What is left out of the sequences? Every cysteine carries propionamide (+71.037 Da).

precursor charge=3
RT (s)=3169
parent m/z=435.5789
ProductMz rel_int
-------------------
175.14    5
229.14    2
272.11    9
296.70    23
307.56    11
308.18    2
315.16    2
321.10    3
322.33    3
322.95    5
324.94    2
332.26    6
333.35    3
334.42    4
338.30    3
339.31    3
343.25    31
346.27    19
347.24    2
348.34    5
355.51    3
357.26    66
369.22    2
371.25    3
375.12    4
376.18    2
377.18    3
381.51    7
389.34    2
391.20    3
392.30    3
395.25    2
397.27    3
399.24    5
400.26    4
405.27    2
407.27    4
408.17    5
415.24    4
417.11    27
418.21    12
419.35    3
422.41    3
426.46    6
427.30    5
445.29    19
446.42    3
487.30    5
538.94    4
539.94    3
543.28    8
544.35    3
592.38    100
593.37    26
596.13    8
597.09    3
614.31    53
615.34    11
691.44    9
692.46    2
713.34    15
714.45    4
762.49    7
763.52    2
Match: LDSVQAVFLNAK
Estimated confidence: high, 99%
Error: +1.0 ppm
Share of listed intensity explained: 66%
Residues whose order the peaks leave open: L1-D2, S3-V4, N10-K12
Explained peaks: 592.38 (y5) | 357.26 (b7^2+) | 614.31 (b6) | 593.37 (y5 isotope) | 296.70 (y5^2+) | 346.27 (y6^2+) | 445.29 (y4) | 713.34 (b7) | 307.56 (b6^2+) | 615.34 (b6 isotope) | 691.44 (y6) | 272.11 (b5^2+) | 543.28 (b5) | 762.49 (y7) | 332.26 (y3) | 415.24 (b4) | 714.45 (b7 isotope) | 446.42 (y4 isotope) | 397.27 (b4-H2O) | 763.52 (y7 isotope) | 692.46 (y6 isotope) | 229.14 (b2)

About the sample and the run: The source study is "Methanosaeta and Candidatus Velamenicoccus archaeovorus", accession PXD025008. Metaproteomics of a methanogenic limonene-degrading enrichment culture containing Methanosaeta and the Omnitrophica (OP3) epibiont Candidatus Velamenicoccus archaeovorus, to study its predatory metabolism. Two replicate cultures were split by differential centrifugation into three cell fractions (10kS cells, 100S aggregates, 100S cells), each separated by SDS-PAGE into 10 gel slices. The sample was digested using trypsin. Acquisition details: instrument LTQ Orbitrap Velos, fragmentation CID. The fragment scans are low resolution (about ±0.5 m/z).